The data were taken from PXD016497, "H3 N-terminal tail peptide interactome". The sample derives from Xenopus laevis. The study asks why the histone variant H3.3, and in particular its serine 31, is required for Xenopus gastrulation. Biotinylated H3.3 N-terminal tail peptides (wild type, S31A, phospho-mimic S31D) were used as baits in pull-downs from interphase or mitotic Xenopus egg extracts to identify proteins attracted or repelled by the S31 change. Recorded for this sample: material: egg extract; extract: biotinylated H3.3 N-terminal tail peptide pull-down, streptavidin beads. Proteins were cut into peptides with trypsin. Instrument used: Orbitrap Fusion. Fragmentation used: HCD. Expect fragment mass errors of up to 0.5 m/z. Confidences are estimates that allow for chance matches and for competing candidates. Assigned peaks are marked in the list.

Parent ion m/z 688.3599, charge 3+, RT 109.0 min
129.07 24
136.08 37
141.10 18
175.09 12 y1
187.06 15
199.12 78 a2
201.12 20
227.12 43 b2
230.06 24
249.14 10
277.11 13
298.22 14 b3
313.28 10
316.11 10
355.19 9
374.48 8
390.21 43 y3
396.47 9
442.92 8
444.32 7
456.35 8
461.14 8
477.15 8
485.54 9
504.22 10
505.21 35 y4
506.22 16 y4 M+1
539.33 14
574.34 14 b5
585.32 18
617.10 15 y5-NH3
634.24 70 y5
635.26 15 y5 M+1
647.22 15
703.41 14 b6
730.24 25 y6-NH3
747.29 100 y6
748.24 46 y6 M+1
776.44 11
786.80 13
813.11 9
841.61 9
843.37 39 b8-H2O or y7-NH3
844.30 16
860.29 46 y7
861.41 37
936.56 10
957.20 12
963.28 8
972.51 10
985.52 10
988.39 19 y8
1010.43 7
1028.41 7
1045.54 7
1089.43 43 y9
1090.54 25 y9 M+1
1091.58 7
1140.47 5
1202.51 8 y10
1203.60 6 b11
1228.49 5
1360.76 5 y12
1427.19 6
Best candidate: IIAEFEGTITQILEDSQR
Conf.: high, 99%
Mods: none; Theoretical neutral mass: 2062.0582 Da; Precursor error: -0.2 ppm; Share of listed intensity explained: 59%; Bonds covered: 13 of 17; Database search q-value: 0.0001; Residues the ladder does not order: E4-F5, G7-T8, S16-Q17